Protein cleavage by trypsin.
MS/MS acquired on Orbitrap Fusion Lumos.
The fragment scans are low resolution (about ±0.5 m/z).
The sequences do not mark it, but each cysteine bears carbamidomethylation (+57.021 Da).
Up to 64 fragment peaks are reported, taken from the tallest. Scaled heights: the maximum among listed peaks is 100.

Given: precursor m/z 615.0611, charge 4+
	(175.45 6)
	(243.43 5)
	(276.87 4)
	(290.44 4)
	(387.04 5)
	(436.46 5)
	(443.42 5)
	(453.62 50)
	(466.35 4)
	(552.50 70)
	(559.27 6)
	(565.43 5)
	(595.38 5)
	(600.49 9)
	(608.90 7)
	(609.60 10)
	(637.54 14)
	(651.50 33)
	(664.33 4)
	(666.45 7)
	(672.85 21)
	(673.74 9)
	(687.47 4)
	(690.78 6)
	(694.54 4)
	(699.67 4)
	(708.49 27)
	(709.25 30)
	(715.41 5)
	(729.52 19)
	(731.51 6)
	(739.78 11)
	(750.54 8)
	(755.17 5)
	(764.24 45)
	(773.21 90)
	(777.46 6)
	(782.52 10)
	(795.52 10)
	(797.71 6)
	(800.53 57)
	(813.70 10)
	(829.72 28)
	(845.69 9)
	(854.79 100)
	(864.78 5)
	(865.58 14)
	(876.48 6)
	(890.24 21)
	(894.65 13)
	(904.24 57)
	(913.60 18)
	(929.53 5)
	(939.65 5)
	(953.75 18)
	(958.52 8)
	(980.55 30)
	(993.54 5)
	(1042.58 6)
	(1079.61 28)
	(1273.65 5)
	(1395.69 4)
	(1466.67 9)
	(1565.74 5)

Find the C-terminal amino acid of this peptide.
Arginine (R)

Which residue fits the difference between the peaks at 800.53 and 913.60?
The gap amounts to 113.07; the matching residue is leucine or isoleucine (L/I) at residue mass 113.08.

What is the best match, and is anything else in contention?
LKATADEAIEAAGHVDDVVVYDR
ID confidence: very strong

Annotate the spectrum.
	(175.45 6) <unknown>
	(243.43 5) <b5^2>
	(276.87 4) <y4^2>
	(290.44 4) <unknown>
	(387.04 5) <unknown>
	(436.46 5) <unknown>
	(443.42 5) <unknown>
	(453.62 50) <unknown>
	(466.35 4) <unknown>
	(552.50 70) <y4>
	(559.27 6) <unknown>
	(565.43 5) <unknown>
	(595.38 5) <unknown>
	(600.49 9) <b6>
	(608.90 7) <y10^2>
	(609.60 10) <unknown>
	(637.54 14) <y11^2>
	(651.50 33) <y5>
	(664.33 4) <unknown>
	(666.45 7) <unknown>
	(672.85 21) <y12^2>
	(673.74 9) <unknown>
	(687.47 4) <unknown>
	(690.78 6) <unknown>
	(694.54 4) <unknown>
	(699.67 4) <unknown>
	(708.49 27) <y13^2>
	(709.25 30) <unknown>
	(715.41 5) <unknown>
	(729.52 19) <b7>
	(731.51 6) <unknown>
	(739.78 11) <b15^2 or y21^3>
	(750.54 8) <y6>
	(755.17 5) <unknown>
	(764.24 45) <y14-H2O^2>
	(773.21 90) <y14^2>
	(777.46 6) <unknown>
	(782.52 10) <b8-H2O or y22^3>
	(795.52 10) <unknown>
	(797.71 6) <unknown>
	(800.53 57) <b8>
	(813.70 10) <unknown>
	(829.72 28) <y15^2>
	(845.69 9) <b17-H2O^2>
	(854.79 100) <b17^2>
	(864.78 5) <unknown>
	(865.58 14) <y7>
	(876.48 6) <unknown>
	(890.24 21) <unknown>
	(894.65 13) <unknown>
	(904.24 57) <b18^2>
	(913.60 18) <b9>
	(929.53 5) <y17^2>
	(939.65 5) <unknown>
	(953.75 18) <b19^2>
	(958.52 8) <unknown>
	(980.55 30) <y8>
	(993.54 5) <unknown>
	(1042.58 6) <b10>
	(1079.61 28) <y9>
	(1273.65 5) <y11>
	(1395.69 4) <unknown>
	(1466.67 9) <unknown>
	(1565.74 5) <unknown>